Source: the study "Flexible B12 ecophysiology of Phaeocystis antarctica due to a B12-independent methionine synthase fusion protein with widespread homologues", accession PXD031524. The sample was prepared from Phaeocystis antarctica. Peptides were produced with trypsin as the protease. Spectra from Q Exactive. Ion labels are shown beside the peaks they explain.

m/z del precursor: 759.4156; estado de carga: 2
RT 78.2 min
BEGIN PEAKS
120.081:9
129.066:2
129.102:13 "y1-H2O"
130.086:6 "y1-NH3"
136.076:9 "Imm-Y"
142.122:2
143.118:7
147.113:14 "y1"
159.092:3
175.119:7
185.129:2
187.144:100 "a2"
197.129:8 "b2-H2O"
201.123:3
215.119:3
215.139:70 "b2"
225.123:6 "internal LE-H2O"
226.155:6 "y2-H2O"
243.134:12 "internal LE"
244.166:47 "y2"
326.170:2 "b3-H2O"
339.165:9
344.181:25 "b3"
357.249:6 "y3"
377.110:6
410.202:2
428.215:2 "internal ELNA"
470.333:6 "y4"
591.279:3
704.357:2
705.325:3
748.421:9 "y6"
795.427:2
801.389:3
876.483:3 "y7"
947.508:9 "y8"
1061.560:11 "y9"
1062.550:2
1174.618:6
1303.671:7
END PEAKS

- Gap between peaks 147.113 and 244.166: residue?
  Observed difference: 97.053. Matching residue: proline (P). Residue mass: 97.053.

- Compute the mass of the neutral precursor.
  1516.817 Da, obtained as 2 × (m/z − 1.00728).

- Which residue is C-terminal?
  Lysine (K)

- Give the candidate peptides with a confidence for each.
  #1 TLELNAQYDLLPK (very strong)

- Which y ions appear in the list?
  y1, y2, y3, y4, y6, y7, y8 and y9.